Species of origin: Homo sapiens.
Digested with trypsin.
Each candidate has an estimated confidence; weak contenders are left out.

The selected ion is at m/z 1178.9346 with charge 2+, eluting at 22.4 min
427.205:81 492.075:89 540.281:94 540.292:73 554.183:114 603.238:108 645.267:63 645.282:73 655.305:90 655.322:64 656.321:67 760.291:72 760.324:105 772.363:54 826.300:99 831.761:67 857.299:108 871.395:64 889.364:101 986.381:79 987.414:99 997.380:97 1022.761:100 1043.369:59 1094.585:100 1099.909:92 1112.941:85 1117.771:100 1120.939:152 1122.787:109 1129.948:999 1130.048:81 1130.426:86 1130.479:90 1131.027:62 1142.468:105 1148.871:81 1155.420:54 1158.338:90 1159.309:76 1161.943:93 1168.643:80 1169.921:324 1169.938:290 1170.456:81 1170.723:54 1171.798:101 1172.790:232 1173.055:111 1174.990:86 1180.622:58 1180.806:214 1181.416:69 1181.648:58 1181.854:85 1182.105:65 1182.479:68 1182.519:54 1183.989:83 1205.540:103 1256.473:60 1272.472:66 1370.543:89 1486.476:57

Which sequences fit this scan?
GTLDEEDEEADS(ph)DTDDIDHR
Estimated confidence: confident, 98%
Next best: none close

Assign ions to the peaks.
427.205 -> y3 | 540.292 -> y4 | 655.322 -> y5 | 871.395 -> y7 | 1043.369 -> y17(2+) | 1099.909 -> y18(2+) | 645.267 -> b6 | 760.291 -> b7 | 1486.476 -> b13 | 1170.456 -> y10-H3PO4 | 1370.543 -> y12-H3PO4 | 1129.948 -> prec-H3PO4(2+) | 1169.921 -> prec-H2O(2+)

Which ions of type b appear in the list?
b6, b7 and b13.

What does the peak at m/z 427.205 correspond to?
The signal at m/z 427.205 corresponds to y3, namely the last 3 residues (DHR), charge 1+.

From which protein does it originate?
GPN-loop GTPase 1 (GPN1, Q9HCN4), residues 327 to 346.